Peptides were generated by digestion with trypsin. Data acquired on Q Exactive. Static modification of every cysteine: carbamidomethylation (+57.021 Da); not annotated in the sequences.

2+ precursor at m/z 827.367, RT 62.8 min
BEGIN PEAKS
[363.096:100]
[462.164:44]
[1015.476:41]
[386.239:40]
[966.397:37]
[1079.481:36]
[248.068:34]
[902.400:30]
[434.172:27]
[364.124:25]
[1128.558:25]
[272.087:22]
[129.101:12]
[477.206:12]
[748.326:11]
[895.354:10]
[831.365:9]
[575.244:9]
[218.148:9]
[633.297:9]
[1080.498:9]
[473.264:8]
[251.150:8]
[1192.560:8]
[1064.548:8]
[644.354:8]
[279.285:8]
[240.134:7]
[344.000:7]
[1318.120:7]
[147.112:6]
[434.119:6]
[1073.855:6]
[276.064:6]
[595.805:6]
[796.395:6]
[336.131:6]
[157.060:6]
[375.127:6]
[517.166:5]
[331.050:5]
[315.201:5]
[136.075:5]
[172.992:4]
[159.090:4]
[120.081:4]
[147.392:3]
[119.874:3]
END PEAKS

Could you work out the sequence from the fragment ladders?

The neutral mass calculated from the precursor m/z 827.367 and charge 2+ is 1652.719 Da.

For the y series, read from the C-terminus and start from water plus a proton (19.018):
y1 147.112: +128.094 = K
y2 218.148: +71.036 = A
y4 386.239: +168.091 = perhaps A + P (order unknown)
y5 473.264: +87.025 = S
y6 633.297: +160.033 = C(+57.02)
y7 748.326: +115.029 = D
y8 895.354: +147.028 = M(+15.99)
y9 966.397: +71.043 = A
y10 1079.481: +113.084 = L/I
y11 1192.560: +113.079 = L/I
The last y ion falls 461.17 short of MH+, which corresponds to an unread stretch

b ladder from the N-terminus, baseline proton = 1.007:
b2 248.068: +247.061 = perhaps C(+57.02) + S (order unknown)
b3 363.096: +115.028 = D
b4 462.164: +99.068 = V
b5 575.244: +113.080 = L/I

Reading, N- to C-terminus: {247.061}DVLLAM[Oxidation]DCS{168.091}AK (unresolved stretches are given as masses). L stands for leucine or isoleucine, which have the same mass.

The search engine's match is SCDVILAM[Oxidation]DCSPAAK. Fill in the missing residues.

247.061: SC[Carbamidomethyl], 247.063 by calculation
168.091: PA, 168.090 by calculation
The peptide's calculated mass is 1652.721 Da.

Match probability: 99%
Fragment matches:
ion	m/z
y1+	147.112
y2+	218.148
y4+	386.239
y5+	473.264
y6+	633.297
y7+	748.326
y8+	895.354
y9+	966.397
y10+	1079.481
y11+	1192.560
b2+	248.068
b3+	363.096
b4+	462.164
b5+	575.244
y1-H2O+	129.101
y8-CH4SO+	831.365
y9-CH4SO+	902.400
y10-CH4SO+	1015.476
int(PAA)	240.134
int(CD)	276.064